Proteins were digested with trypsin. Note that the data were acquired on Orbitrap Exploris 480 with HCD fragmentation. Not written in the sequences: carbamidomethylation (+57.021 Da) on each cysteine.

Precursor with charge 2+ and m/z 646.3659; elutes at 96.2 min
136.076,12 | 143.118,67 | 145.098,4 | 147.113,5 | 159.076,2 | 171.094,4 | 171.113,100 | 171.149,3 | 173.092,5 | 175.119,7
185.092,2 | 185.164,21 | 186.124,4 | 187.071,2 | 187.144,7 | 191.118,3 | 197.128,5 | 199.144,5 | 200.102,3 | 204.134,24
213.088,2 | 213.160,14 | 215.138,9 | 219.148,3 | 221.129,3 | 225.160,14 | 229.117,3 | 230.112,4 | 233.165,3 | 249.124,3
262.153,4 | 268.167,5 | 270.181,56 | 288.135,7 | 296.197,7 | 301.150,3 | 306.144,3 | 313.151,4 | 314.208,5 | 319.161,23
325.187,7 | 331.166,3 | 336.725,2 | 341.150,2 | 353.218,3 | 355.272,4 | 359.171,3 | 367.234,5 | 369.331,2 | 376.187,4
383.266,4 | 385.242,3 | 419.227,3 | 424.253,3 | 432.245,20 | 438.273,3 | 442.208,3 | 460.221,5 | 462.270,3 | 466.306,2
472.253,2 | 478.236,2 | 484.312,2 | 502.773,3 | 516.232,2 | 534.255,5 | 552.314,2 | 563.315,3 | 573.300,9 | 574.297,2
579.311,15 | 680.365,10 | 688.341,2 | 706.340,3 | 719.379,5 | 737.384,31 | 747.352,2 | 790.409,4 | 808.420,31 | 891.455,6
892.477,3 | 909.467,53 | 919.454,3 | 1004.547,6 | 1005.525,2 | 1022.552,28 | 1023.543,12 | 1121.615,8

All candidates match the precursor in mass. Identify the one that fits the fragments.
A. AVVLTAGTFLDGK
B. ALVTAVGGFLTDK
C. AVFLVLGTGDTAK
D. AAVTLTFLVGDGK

Final answer: A, AVVLTAGTFLDGK. b and y ions matched to peaks: 15 for A, 4 for B, 3 for C and 4 for D.

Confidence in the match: 99%
Fragment matches: b2 171.11, a2 143.12, b3 270.18, y9 909.47, y7 737.38, y8 808.42, y10 1022.55, y2 204.13, y3 319.16, int(VL-CO) 185.16, y4 432.25, y5 579.31, int(VL) 213.16, y6 680.37, int(LT) 215.14, y11 1121.62, int(LT-CO) 187.14, int(GTF-H2O) 288.14, int(VLT-H2O) 296.20, y9-H2O 891.46, y10-H2O 1004.55, y1 147.11, int(VV) 199.14, y7-H2O 719.38, int(LT-H2O) 197.13, int(TA) 173.09, int(VLT) 314.21, int(TAG) 230.11, b4 383.27, a4 355.27, int(TA-CO) 145.10, int(FLD) 376.19, y8-H2O 790.41, y2-H2O 186.12, int(LD) 229.12, int(GTF) 306.14, int(VLTA) 385.24, int(TF) 249.12, y3-H2O 301.15, int(VV-CO) 171.15, int(GTFL) 419.23, int(TF-CO) 221.13, y10-H2O 2+ 502.77, b5 484.31, y11-H2O 2+ 552.31, y10-NH3 1005.53, b5-H2O 466.31, int(GT) 159.08